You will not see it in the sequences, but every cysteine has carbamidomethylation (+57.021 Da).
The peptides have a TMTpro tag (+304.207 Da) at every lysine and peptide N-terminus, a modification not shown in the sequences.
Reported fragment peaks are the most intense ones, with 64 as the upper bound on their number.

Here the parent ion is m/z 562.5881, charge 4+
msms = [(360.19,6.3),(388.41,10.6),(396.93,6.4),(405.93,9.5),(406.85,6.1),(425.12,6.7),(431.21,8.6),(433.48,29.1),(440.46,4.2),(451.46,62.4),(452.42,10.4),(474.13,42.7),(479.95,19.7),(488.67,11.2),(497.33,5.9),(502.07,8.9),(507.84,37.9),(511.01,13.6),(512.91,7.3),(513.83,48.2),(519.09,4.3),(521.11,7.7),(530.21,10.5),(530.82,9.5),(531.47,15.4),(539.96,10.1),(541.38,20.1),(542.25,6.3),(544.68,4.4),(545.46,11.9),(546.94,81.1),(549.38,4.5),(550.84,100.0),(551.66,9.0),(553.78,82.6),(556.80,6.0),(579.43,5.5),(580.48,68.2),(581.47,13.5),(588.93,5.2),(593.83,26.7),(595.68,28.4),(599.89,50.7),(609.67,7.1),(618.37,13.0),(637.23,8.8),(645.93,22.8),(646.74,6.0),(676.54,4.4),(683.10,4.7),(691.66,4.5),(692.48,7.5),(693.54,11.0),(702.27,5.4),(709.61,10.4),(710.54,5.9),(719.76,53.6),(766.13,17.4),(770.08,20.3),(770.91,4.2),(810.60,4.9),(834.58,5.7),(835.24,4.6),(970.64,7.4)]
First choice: QKPVQTFTEEK
Chance of being right: 99%
Also possible: n/a
Formula: C83[13C]21H170N18[15N]6O29; Calculated mass: 2246.3092 Da; Matched intensity: 32%; Cleavages seen: 7 of 10; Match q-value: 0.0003; Neutral mass: 2246.323 Da; Residues the ladder does not order: Q1-V4
Annotation:
405.93,y4++
451.46,y1+
452.42,y1+ iso1
530.21,y6++
531.47,b4++
580.48,y2+
581.47,y2+ iso1
593.83,y7++
595.68,b5++
637.23,b6-H2O++
645.93,b6++
709.61,y3+
710.54,y3+ iso1
719.76,b7++
770.08,b8++
810.60,y4+
834.58,b9++

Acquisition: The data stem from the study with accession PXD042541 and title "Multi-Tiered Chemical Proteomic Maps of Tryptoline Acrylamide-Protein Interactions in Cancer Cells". In terms of species, the sample is from Homo sapiens. Sample conditions: strain: Ramos; material: cells. Digestion enzyme: trypsin. Ions fragmented via CID. MS2 resolution: low (0.5 m/z tolerance).